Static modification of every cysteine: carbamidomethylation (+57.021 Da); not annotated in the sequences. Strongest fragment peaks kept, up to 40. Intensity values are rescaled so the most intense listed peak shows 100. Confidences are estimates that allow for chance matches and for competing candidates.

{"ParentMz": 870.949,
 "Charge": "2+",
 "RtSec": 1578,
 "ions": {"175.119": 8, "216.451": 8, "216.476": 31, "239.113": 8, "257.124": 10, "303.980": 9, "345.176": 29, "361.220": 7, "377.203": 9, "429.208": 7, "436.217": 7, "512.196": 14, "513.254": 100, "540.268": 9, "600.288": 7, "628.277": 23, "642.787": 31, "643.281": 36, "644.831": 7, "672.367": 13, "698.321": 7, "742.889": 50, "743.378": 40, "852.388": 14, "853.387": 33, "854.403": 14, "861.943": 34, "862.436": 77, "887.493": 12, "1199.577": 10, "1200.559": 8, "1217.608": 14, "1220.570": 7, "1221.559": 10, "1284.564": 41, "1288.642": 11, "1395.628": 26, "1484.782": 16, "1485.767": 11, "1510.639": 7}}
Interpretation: QQPVAGSADSKPVDVSR
Probability correct: 90%
Elemental formula: C72H121N23O27; Theoretical neutral mass: 1739.8802 Da; Share of listed intensity explained: 35%; Cleavages seen: 7 of 16; From protein: Aminoacyl tRNA synthetase complex interacting multifunctional protein 1 (AIMP1, Q3ZBX5); Residues: 148-164; Protein's organism: Bos taurus; Residues the ladder does not order: P3-V4, G6-D9, S10-K11, P12-D14, V15-S16
Ions assigned:
175.12  y1
239.11  b2-H2O
257.12  b2
361.22  y3
436.22  b4-NH3
644.83  y13(2+)
672.37  y6
742.89  y15(2+)
854.40  b9
861.94  precursor-H2O(2+)
862.44  precursor-NH3(2+)
887.49  y8
1217.61  y12
1288.64  y13
1484.78  y15
Probably mixed in: KTDPAEEDTNVYTEK/2 at m/z 870.40, with b3 345.18, y3 377.20, y4 540.27, y12 1395.63

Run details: Species: Bos taurus. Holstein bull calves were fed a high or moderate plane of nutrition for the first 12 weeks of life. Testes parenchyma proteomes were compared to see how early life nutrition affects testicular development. Experimental condition: material: testes parenchyma. The digestion used trypsin. Fragment spectra were generated by HCD and measured on Q Exactive.